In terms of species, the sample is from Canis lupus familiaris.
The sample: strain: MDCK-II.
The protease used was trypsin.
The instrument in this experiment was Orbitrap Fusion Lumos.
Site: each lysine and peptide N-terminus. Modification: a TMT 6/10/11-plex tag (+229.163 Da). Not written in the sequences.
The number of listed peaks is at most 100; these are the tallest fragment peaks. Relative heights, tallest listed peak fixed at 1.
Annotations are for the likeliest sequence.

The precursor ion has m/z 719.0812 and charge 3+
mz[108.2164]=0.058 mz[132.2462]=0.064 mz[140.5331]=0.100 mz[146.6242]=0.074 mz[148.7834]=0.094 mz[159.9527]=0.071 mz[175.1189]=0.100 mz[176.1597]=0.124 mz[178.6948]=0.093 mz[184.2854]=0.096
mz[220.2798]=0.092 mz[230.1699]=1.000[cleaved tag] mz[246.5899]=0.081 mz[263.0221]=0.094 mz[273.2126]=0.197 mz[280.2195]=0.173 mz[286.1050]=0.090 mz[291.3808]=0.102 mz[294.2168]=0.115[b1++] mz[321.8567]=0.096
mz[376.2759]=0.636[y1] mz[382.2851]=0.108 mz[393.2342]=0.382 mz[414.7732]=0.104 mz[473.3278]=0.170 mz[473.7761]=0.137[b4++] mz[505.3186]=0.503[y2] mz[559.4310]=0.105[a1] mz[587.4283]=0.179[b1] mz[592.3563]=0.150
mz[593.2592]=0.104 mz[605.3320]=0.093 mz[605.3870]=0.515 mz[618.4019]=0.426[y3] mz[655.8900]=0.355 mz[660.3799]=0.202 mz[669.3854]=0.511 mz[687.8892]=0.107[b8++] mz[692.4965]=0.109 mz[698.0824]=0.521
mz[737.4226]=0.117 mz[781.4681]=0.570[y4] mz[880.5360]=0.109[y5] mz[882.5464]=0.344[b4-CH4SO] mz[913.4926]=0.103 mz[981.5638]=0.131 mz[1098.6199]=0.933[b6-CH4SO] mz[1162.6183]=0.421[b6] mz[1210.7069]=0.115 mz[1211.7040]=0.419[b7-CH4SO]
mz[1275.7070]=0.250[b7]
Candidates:
1. KPM[+15.9949]DTDLVYIEK [almost certain]
Modifications: oxidation on M3
Formula: C89[13C]12H166N17[15N]3O28S
Intensity explained: 53%
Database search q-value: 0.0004
Protein: Protein Wnt (WNT7A, A0A8C0SXG7)
Protein's organism: Canis lupus
Measured neutral mass: 2154.222 Da